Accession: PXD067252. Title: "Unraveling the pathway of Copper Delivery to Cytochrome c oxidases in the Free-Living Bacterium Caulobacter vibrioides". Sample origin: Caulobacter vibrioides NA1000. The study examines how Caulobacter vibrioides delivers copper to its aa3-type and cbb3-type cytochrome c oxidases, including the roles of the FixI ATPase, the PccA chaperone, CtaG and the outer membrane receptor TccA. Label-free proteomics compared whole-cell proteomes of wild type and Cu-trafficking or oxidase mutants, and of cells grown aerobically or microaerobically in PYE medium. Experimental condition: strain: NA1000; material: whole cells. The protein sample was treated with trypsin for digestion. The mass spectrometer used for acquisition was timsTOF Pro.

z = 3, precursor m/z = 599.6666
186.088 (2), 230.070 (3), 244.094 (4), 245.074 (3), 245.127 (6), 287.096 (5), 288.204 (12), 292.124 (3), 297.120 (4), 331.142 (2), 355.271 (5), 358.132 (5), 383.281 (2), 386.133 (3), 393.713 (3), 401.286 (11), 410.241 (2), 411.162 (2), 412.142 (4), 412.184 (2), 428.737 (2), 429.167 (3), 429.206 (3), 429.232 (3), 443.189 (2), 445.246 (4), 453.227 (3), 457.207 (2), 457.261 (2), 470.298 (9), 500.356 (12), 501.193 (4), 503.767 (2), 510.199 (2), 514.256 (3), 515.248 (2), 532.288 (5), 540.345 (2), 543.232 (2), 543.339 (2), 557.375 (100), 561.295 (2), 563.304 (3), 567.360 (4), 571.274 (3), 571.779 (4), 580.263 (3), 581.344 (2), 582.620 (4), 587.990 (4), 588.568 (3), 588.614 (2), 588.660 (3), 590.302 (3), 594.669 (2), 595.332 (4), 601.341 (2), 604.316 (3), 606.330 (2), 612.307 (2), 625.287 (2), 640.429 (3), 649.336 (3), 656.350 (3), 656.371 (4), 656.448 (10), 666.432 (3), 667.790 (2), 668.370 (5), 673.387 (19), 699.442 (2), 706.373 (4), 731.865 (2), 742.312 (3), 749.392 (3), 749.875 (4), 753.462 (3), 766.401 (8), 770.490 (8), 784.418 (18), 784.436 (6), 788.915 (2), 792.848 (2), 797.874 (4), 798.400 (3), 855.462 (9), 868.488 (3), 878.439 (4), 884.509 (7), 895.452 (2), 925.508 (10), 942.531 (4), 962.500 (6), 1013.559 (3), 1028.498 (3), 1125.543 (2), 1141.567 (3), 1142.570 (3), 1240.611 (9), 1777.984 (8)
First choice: KLLDQ(deam)GQAGDNVGVLLR
Assignment confidence: 70%
Could also be: KLLDQGQ(deam)AGDNVGVLLR - 30%
These differ only in where the modification sits.
Protein match: Elongation factor Tu (tufA, Q99QM0)
Protein's organism: Caulobacter vibrioides
Fragment assignments (best match):
ion	m/z
y2	288.204
y3	401.286
y4	500.356
y5	557.375
y6	656.448
y7	770.490
y9	942.531
y10	1013.559
b3	355.271
b4	470.298
b6	656.371
b7	784.418
b8	855.462
b10²⁺	514.256
b11	1141.567
b11²⁺	571.274
b12	1240.611
y5-NH3	540.345
y7-NH3	753.462
y8-NH3	868.488
y9-NH3	925.508
b7-H2O	766.401
b9-NH3	895.452
b12-NH3²⁺	612.307
int GQ	186.088
int AGD	244.094
b11²⁺+i	571.779
b11+i	1142.570